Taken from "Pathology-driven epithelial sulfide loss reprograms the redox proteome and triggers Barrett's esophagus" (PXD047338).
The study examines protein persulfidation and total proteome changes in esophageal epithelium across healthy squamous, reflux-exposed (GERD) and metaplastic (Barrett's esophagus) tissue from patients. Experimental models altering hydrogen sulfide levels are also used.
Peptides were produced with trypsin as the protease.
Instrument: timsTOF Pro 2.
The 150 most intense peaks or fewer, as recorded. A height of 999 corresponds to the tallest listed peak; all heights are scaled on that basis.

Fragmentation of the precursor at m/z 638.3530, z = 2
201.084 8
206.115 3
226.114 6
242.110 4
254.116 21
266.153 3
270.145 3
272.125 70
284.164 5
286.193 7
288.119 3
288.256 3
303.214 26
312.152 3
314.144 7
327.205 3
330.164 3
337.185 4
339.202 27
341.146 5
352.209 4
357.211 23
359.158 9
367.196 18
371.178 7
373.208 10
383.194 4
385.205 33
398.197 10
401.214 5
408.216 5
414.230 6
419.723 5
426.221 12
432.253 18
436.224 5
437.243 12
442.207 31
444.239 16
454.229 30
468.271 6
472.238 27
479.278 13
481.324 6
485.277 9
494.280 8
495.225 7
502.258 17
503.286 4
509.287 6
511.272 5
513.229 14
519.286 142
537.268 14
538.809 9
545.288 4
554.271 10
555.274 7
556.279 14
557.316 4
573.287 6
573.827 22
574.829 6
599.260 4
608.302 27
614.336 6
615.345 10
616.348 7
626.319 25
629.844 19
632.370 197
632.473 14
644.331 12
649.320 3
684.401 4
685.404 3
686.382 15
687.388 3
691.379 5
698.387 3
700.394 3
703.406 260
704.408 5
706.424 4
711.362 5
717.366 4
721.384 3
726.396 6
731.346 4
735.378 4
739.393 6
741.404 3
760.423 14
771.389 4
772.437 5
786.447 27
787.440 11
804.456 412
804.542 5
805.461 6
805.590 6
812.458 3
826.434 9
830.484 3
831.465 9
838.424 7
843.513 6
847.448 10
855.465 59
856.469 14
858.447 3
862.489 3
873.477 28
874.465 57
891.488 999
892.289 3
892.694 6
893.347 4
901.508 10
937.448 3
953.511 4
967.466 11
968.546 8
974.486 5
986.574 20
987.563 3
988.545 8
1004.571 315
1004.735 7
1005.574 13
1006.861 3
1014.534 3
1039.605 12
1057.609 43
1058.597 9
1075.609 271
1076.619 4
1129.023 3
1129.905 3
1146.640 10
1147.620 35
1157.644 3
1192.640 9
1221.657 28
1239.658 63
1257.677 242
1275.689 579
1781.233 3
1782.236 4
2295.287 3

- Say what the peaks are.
  303.214 y2 +KR
432.253 y3 +E
519.286 y4 +S
632.370 y5 +L
703.406 y6 +A
352.209 y6²⁺
804.456 y7 +T
891.488 y8 +S
1004.571 y9 +L
1075.609 y10 +A
1146.640 y11 +A
573.827 y11²⁺
201.084 b2 +EA
272.125 b3 +A
385.205 b4 +L
472.238 b5 +S
573.287 b6 +T
644.331 b7 +A
502.258 y4-NH3
615.345 y5-NH3
686.382 y6-NH3
786.447 y7-H2O
787.440 y7-NH3
873.477 y8-H2O
874.465 y8-NH3
437.243 y8-H2O²⁺
986.574 y9-H2O
494.280 y9-NH3²⁺
1057.609 y10-H2O
1058.597 y10-NH3
254.116 b3-H2O
367.196 b4-H2O
454.229 b5-H2O
626.319 b7-H2O
739.393 b8-H2O
826.434 b9-H2O
357.211 a4
545.288 a6
629.844 precursor-NH3²⁺
1275.689 precursor
312.152 internal-LSE-H2O
330.164 internal-LSE
373.208 internal-ALST
616.348 y5-NH3 isotope
687.388 y6-NH3 isotope
704.408 y6 isotope
805.461 y7 isotope
1005.574 y9 isotope
1076.619 y10 isotope

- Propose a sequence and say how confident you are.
  EAALSTALSEKR
P(correct): 0.99

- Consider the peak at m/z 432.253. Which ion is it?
  Assignment for m/z 432.253: y3, i.e. the last 3 residues (EKR), charge 1+.

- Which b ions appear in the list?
  b2, b3, b4, b5, b6 and b7.

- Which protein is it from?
  Prelamin-A/C (LMNA, P02545), residues 145 to 156.

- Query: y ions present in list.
  y2, y3, y4, y5, y6, y7, y8, y9, y10 and y11.